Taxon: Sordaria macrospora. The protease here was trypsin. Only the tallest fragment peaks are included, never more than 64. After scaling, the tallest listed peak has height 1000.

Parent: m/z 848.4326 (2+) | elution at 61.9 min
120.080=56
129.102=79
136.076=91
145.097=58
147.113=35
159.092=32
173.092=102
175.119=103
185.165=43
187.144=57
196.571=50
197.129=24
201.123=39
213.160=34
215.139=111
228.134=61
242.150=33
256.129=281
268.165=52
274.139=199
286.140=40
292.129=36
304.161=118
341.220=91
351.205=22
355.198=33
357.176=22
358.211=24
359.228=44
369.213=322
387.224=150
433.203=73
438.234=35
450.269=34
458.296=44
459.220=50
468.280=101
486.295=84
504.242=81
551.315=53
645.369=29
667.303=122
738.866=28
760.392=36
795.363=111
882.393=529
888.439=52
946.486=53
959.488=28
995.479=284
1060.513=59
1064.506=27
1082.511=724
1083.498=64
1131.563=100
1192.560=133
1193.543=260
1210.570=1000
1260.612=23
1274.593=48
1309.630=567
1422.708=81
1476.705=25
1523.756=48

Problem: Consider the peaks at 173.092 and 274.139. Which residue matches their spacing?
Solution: The step is 101.047; threonine (T) has residue mass 101.048 and matches it.

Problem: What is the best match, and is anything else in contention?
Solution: TATLVQSLSQYAEER
Match probability: 99%

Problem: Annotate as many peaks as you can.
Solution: [(136.076, "Y immonium"), (145.097, "a2"), (173.092, "b2"), (175.119, "y1"), (185.165, "LV-CO internal"), (187.144, "TL-CO internal"), (197.129, "TL-H2O internal"), (201.123, "SL internal"), (213.160, "LV internal"), (215.139, "TL internal"), (228.134, "VQ internal"), (256.129, "b3-H2O"), (274.139, "b3"), (292.129, "QY internal"), (304.161, "y2"), (341.220, "LVQ internal"), (359.228, "a4"), (369.213, "b4-H2O"), (387.224, "b4"), (433.203, "y3"), (458.296, "a5"), (468.280, "b5-H2O"), (486.295, "b5"), (504.242, "y4"), (667.303, "y5"), (795.363, "y6"), (882.393, "y7"), (995.479, "y8"), (1064.506, "y9-H2O"), (1082.511, "y9"), (1192.560, "y10-H2O"), (1193.543, "y10-NH3"), (1210.570, "y10"), (1309.630, "y11"), (1422.708, "y12"), (1523.756, "y13")]
Likely co-fragmented peptide: AAVADAVGEQASNVQATAQDLAQSAR (3+, m/z 848.09): b3 242.150, y6 645.369, y7 760.392, y9 959.488